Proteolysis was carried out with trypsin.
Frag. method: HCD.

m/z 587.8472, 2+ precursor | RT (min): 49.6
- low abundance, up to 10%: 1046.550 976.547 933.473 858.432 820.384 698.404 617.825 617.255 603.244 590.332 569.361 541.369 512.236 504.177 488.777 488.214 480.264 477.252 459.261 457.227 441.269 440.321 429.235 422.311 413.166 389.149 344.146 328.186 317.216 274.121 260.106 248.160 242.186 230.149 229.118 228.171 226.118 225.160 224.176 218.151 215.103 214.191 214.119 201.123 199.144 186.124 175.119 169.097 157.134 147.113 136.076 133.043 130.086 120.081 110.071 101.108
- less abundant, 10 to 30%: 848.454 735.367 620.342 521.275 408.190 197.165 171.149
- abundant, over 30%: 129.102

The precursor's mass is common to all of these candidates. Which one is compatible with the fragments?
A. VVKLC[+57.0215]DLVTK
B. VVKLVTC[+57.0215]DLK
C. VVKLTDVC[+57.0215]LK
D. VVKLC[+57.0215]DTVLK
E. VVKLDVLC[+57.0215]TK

Option E.

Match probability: 99%
Matched peaks: 147.113 (y1), 248.160 (y2), 408.190 (y3), 521.275 (y4), 620.342 (y5), 735.367 (y6), 848.454 (y7), 976.547 (y8), 488.777 (y8²⁺), 199.144 (b2), 440.321 (b4), 129.102 (y1-H2O), 130.086 (y1-NH3), 230.149 (y2-H2O), 480.264 (y8-NH3²⁺), 422.311 (b4-H2O), 171.149 (a2), 328.186 (internal-LDV), 441.269 (internal-LDVL), 488.214 (internal-DVLC[+57.0215]), 101.108 (imm(K)), 133.043 (imm(C(cam)))